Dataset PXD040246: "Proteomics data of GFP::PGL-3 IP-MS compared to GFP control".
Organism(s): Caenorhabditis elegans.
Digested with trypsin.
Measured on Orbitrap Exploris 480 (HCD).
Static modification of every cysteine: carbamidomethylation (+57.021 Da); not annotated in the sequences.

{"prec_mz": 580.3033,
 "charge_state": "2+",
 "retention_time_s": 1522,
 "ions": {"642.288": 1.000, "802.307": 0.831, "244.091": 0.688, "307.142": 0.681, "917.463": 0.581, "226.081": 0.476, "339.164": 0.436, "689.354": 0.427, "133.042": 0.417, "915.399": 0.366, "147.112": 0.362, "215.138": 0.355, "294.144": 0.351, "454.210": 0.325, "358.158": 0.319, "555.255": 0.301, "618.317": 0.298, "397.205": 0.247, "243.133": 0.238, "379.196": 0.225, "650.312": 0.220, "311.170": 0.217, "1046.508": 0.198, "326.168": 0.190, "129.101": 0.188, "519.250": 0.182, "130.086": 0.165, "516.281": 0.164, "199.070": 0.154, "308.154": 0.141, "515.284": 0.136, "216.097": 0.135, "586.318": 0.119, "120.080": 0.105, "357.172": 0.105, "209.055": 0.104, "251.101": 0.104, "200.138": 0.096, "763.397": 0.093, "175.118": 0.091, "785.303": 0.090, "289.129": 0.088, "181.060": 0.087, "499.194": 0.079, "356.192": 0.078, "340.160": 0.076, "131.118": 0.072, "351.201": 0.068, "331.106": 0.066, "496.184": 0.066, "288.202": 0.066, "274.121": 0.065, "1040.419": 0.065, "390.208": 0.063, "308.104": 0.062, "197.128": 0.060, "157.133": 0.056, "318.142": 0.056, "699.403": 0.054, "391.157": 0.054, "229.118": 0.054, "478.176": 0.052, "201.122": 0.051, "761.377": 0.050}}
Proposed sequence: IEDLAVETNR
P(correct): 99%
Modified residues: none
Molecular formula: C48H82N14O19
Explained intensity: 21%
Backbone bonds with an ion: 8 of 9
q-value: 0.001
Protein: Dynein heavy chain, cytoplasmic (dhc-1, Q19020)
Neutral mass: 1158.592 Da
Assignments: 175.118 y1 +R, 390.208 y3 +TN, 519.250 y4 +E, 618.317 y5 +V, 689.354 y6 +A, 917.463 y8 +DL, 1046.508 y9 +E, 243.133 b2 +IE, 358.158 b3 +D, 215.138 a2